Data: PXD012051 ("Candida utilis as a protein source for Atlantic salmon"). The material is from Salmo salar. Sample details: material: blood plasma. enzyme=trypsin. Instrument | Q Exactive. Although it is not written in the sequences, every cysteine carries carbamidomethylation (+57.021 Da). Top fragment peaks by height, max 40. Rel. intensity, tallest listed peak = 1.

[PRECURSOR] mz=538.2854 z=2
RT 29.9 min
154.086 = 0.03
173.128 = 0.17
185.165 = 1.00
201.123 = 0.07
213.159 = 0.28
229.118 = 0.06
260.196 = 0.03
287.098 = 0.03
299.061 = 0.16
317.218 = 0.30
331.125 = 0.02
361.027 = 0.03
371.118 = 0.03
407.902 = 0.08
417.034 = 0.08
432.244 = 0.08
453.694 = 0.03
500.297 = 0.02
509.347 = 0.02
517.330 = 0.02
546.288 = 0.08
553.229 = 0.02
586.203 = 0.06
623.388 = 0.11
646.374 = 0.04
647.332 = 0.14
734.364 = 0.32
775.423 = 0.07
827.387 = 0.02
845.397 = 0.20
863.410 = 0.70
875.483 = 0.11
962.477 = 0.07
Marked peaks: y2 +LK 260.196 | y3 +G 317.218 | y4 +D 432.244 | y5 +N 546.288 | y6 +T 647.332 | y7 +S 734.364 | y8 +E 863.410 | y9 +V 962.477 | b2 +LV 213.159 | y8-H2O 845.397 | a2 185.165 | VE-CO internal 201.123 | VE internal 229.118 | NDG internal 287.098 | TND internal 331.125
Call: LVESTNDGLK 0.99
Modified residues: none | Formula: C45H78N12O18 | Theoretical neutral mass: 1074.5557 Da | Intensity explained: 75% | Backbone bonds with an ion: 8 of 9 | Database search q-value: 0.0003 | Stretches of unproven order: L9-K10